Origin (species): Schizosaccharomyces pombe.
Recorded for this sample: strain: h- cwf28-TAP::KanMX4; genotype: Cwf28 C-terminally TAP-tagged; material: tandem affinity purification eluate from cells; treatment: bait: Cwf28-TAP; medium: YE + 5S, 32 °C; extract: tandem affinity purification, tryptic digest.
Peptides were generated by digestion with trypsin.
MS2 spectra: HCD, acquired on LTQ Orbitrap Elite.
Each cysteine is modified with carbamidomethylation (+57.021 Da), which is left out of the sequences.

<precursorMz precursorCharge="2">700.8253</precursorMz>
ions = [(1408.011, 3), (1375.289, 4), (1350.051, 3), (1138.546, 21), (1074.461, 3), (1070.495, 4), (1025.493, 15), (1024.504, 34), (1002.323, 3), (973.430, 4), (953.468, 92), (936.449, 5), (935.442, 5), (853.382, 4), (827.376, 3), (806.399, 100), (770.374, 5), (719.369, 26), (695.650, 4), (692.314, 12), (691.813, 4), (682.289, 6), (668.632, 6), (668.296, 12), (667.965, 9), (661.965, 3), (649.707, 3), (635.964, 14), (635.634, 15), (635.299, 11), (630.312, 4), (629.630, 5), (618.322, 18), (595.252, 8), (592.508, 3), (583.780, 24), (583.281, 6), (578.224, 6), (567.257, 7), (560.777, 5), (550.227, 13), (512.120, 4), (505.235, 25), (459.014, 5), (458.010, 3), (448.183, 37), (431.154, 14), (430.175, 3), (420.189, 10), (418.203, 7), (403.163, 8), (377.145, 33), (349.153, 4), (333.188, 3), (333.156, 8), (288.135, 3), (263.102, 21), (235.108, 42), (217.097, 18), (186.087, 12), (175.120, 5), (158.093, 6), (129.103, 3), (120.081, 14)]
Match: N(deam)FNAFSTLSNER
Estimated confidence: 95%
Other possibilities: none in contention
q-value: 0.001 | Precursor neutral mass: 1399.636 Da
Peak assignments: 120.081 (F immonium), 158.093 (y1-NH3), 175.120 (y1), 186.087 (int. NA), 235.108 (a2), 263.102 (b2), 333.156 (int. FNA), 349.153 (a3), 377.145 (b3), 418.203 (y3), 420.189 (a4), 430.175 (b4-H2O), 431.154 (b4-NH3), 448.183 (b4), 505.235 (y4), 560.777 (y10-H2O++), 567.257 (a5), 578.224 (b5-NH3), 595.252 (b5), 618.322 (y5), 682.289 (b6), 691.813 (prec-H2O++), 692.314 (prec-NH3++), 719.369 (y6), 806.399 (y7), 936.449 (y8-NH3), 953.468 (y8), 1024.504 (y9), 1138.546 (y10)